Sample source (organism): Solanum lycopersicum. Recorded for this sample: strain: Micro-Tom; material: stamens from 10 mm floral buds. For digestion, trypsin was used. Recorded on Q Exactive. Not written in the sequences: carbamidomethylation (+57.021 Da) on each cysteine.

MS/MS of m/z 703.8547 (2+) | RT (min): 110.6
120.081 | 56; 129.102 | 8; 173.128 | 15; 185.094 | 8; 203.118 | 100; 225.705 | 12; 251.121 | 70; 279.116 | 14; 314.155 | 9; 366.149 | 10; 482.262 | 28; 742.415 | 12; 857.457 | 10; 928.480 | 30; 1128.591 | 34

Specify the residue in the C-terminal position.
Lysine [K].

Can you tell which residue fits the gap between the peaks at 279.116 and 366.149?
The distance between the peaks is 87.033, which fits the residue mass of serine (S), 87.032.

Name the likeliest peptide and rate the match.
FMSLADFLTFSK
Estimated confidence: 99%
Runners-up: none

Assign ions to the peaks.
482.26 is y4; 742.42 is y6; 928.48 is y8; 1128.59 is y10; 279.12 is b2; 366.15 is b3; 129.10 is y1-H2O; 251.12 is a2; 120.08 is imm F

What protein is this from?
glycerophosphodiester phosphodiesterase (LOC101262834, A0A3Q7HFP1), residues 472 to 483.